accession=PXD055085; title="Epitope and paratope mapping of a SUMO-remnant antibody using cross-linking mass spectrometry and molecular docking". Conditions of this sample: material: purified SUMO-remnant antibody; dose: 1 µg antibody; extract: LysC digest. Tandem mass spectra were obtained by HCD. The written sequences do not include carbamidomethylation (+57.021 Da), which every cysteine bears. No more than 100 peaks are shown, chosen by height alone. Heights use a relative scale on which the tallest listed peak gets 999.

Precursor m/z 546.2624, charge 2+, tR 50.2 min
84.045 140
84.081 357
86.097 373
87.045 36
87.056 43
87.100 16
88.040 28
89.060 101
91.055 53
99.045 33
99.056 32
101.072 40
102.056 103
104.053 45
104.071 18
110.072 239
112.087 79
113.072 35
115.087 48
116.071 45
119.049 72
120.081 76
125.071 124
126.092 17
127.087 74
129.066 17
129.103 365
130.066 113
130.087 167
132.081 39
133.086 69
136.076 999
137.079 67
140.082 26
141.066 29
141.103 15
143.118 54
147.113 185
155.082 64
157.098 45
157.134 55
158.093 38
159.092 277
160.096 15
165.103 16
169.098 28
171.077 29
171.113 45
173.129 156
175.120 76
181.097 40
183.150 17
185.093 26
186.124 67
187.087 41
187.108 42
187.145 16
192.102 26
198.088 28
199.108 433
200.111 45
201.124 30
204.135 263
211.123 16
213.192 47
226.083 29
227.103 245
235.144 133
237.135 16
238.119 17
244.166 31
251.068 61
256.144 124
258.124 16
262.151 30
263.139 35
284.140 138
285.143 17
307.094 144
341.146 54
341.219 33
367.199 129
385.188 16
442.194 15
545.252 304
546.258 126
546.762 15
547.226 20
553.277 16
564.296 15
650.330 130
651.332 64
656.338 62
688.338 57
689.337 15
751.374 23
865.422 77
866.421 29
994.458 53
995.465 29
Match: PENTPWYGK (high, 99%)
Modifications: none; Theoretical neutral mass: 1090.5084 Da; Share of listed intensity explained: 51%; Bond coverage: 8 of 8; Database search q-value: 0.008; Precursor neutral mass: 1090.510 Da; Order not fixed by the main ion series: none
Explained peaks:
- 147.11: y1+
- 204.14: y2+
- 367.20: y3+
- 553.28: y4+
- 650.33: y5+
- 751.37: y6+
- 865.42: y7+
- 994.46: y8+
- 227.10: b2+
- 341.15: b3+
- 442.19: b4+
- 129.10: y1-H2O+
- 130.09: y1-NH3+
- 186.12: y2-H2O+
- 187.11: y2-NH3+
- 199.11: a2+
- 385.19: internal TPW
- 84.05: imm E-H2O
- 84.08: imm K-NH3
- 87.06: imm N
- 102.06: imm E
- 136.08: imm Y
- 159.09: imm W
- 137.08: imm Y isotope
- 160.10: imm W isotope
- 200.11: a2+ isotope
- 651.33: y5+ isotope
- 866.42: y7+ isotope
- 995.47: y8+ isotope